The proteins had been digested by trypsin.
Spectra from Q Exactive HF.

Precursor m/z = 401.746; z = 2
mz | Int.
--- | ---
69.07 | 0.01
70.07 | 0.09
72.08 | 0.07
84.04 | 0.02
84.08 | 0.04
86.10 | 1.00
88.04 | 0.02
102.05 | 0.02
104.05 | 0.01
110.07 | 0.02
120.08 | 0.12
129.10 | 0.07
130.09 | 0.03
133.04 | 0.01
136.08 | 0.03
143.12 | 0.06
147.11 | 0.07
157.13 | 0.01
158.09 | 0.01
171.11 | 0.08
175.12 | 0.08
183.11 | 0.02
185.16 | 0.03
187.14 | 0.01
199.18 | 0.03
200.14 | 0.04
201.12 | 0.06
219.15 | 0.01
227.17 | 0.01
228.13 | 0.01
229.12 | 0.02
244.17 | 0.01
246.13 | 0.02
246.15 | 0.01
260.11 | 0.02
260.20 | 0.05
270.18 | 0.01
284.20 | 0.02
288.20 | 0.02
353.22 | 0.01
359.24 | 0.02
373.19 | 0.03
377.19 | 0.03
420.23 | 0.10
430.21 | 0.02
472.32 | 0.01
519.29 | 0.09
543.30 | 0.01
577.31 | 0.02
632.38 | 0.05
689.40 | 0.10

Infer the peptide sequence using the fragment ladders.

Precursor at m/z 401.746 and 2+, hence neutral mass 801.477 Da.

y series, C-terminal residue first, counted from water plus a proton (19.018):
y1 147.11: +128.09 = K
y2 260.20: +113.09 = L/I
y3 420.23: +160.03 = C(+57.02)
y4 519.29: +99.06 = V
y5 632.38: +113.09 = L/I
y6 689.40: +57.02 = G
MH+ exceeds the last y ion by 113.08, corresponding to L/I

b fragments, read from the N-terminus, starting with one proton (1.007):
b2 171.11: +170.10 = a gap that could be A + V, or G + L/I
b3 284.20: +113.09 = L/I
b5 543.30: +259.10 = a gap that could be C(+57.02) + V, or M + Q
Interval from the last b ion to the full peptide (MH+ less H2O): 241.17 = a gap that could be K + L/I

LGLVC[Carbamidomethyl]LK matches; calculated mass 801.478 Da. The mass differences alone cannot distinguish L from I.

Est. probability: 99%
Ions assigned: y1 = 147.11, y2 = 260.20, y3 = 420.23, y4 = 519.29, y5 = 632.38, y6 = 689.40, b2 = 171.11, b3 = 284.20, b5 = 543.30, y1-H2O = 129.10, y1-NH3 = 130.09, a2 = 143.12, internal-VC[Carbamidomethyl] = 260.11, internal-GLV = 270.18, internal-LVC[Carbamidomethyl] = 373.19, imm V = 72.08, imm K-NH3 = 84.08, imm L/I = 86.10, imm C(cam) = 133.04